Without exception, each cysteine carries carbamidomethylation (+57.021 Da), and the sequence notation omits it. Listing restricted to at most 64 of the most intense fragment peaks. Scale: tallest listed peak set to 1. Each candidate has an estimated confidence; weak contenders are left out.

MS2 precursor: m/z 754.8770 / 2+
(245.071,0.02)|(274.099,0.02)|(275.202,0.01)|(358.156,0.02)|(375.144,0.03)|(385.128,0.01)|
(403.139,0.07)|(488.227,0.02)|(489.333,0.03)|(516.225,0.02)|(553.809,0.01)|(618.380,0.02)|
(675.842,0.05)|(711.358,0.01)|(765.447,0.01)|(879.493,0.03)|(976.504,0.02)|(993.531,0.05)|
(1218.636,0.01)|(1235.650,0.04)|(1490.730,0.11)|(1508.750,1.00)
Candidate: SADEINNFETLKK (prob. 0.99)
Modified residues: none
Error: -8.2 ppm
Intensity explained: 90%
Cleavages seen: 10 of 12
Precursor neutral mass: 1507.739 Da
Order not fixed by the main ion series: T10-L11
Fragment ions: 275.202 y2, 489.333 y4, 618.380 y5, 765.447 y6, 879.493 y7, 993.531 y8, 553.809 y9++, 1235.650 y10, 675.842 y11++, 711.358 y12++, 274.099 b3, 403.139 b4, 516.225 b5, 976.504 y8-NH3, 1218.636 y10-NH3, 385.128 b4-H2O, 488.227 a5, 1508.750 parent, 358.156 int(DEI)

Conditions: The protein sample was treated with trypsin for digestion.